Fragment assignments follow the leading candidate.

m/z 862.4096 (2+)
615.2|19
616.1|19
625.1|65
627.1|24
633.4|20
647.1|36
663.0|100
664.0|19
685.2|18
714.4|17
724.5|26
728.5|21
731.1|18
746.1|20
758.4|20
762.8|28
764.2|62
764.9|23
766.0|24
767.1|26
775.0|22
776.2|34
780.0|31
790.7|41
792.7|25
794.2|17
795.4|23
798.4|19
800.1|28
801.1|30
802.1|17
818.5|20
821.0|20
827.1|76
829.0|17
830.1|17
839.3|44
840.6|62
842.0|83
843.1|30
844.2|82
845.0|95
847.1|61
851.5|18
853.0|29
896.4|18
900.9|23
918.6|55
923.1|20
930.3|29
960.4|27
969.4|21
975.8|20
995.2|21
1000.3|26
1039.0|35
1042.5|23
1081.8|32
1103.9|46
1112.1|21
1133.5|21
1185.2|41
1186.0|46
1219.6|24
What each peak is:
| m/z | ion |
|---|---|
| 663.0 | y(6) |
| 776.2 | y(7) +L |
| 847.1 | y(8) +A |
| 960.4 | y(9) +I |
| 764.2 | b(6) |
| 615.2 | b(5)-H2O |
| 616.1 | b(5)-NH3 |
| 746.1 | b(6)-H2O |
| 930.3 | b(8)-H2O |
| 664.0 | y(6) iso1 |
ID: EIDQFMIALDGTENK, fairly high, 90%
Chemical formula: C74H118N18O27S; Theoretical neutral mass: 1722.8135 Da; Precursor mass error: -5.1 ppm; Matched intensity: 19%; Bonds covered: 4 of 14; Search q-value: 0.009; Stretches of unproven order: E1-M6, D10-K15

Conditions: The material is from Pieris rapae rapae. The sample: health: wild-caught adult male. Proteins were subjected to digestion with trypsin. The measurements used Orbitrap Fusion Lumos as the mass spectrometer and CID for fragmentation. Fragment tolerance: 0.5 m/z.